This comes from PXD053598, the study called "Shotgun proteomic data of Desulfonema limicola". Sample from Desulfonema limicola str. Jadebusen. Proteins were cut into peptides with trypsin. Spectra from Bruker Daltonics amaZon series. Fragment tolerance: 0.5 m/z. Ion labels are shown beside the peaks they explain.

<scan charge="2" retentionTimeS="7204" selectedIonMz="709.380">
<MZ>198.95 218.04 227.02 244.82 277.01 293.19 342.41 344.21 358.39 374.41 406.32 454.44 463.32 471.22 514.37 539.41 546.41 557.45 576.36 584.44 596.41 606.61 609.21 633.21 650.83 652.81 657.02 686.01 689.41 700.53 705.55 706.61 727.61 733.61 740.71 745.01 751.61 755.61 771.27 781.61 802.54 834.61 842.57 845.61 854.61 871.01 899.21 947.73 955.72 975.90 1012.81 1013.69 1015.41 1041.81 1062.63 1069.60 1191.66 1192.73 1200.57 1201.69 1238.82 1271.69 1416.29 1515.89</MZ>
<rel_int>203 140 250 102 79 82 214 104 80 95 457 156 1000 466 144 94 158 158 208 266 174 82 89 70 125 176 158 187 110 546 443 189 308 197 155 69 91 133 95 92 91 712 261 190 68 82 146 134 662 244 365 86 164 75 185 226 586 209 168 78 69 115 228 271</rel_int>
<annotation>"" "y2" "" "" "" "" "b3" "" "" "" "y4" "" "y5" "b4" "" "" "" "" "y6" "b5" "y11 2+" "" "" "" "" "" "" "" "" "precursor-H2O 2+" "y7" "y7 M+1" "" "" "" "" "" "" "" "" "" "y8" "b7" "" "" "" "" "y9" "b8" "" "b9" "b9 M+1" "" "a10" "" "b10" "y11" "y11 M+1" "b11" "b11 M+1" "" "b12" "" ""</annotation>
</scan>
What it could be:
  IIDEIEELGGMAK [very strong, 99%]
PTMs: none; Chemical formula: C61H104N14O22S; Intensity explained: 58%; Bonds covered: 11 of 12; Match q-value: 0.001; Protein: methylmalonyl-CoA mutase (sbm, A0A975B5Y2); Organism: Desulfonema limicola; Observed mass: 1416.745 Da; Order taken from the database: none